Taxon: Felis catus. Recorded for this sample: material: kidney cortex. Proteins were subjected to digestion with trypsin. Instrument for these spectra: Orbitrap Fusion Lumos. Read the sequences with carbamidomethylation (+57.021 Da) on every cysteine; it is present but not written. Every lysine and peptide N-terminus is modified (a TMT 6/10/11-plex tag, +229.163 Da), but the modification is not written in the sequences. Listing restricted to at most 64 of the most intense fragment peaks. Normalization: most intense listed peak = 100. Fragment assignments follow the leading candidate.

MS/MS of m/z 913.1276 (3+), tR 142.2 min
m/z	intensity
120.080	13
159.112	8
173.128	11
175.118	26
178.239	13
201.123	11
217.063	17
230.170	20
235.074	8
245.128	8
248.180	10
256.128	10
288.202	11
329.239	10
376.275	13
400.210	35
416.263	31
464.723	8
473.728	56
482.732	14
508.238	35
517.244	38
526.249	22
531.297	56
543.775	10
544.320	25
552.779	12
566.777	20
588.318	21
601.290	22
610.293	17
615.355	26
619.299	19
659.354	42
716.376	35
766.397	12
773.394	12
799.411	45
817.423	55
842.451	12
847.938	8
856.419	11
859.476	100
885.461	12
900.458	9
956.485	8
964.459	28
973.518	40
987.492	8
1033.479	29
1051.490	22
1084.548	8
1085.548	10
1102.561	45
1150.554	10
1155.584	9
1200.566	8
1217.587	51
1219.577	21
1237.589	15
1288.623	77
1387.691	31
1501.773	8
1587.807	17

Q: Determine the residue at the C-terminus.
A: R, that is, arginine.

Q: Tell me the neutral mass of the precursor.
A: Multiplying (m/z − 1.00728) by 3 gives a neutral mass of 2736.361 Da.

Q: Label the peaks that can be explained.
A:
m/z 120.08: imm(F)
m/z 173.13: SL-CO internal
m/z 175.12: y1
m/z 201.12: SL internal
m/z 217.06: M(ox)S-H2O internal
m/z 230.17: cleaved tag
m/z 235.07: M(ox)S internal
m/z 245.13: PF internal
m/z 288.20: y2
m/z 329.24: b1
m/z 531.30: b3
m/z 544.32: y5
m/z 588.32: b4
m/z 615.36: y6
m/z 659.35: b5
m/z 716.38: b6
m/z 799.41: b7-H2O
m/z 817.42: b7
m/z 842.45: y8-NH3
m/z 859.48: y8
m/z 900.46: b8-CH4SO
m/z 956.49: y9-NH3
m/z 964.46: b8
m/z 973.52: y9
m/z 987.49: b9-CH4SO
m/z 1033.48: b9-H2O
m/z 1051.49: b9
m/z 1084.55: y10-H2O
m/z 1085.55: y10-H2O 13C
m/z 1102.56: y10
m/z 1150.55: b10
m/z 1200.57: y11-NH3
m/z 1217.59: y11
m/z 1219.58: b11-H2O
m/z 1237.59: b11
m/z 1288.62: y12
m/z 1387.69: y13
m/z 1587.81: y15

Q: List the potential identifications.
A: VSN(deam)GAGTM(ox)SVSLVADENPFAQGALR
Est. probability: 0.98

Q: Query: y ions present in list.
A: y1, y2, y5, y6, y8, y9, y10, y11, y12, y13 and y15.

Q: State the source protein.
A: Gelsolin (GSN, Q3SX14, Bos taurus), residues 252 to 276 (shared; other genes: 1).

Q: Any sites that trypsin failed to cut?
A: No missed sites.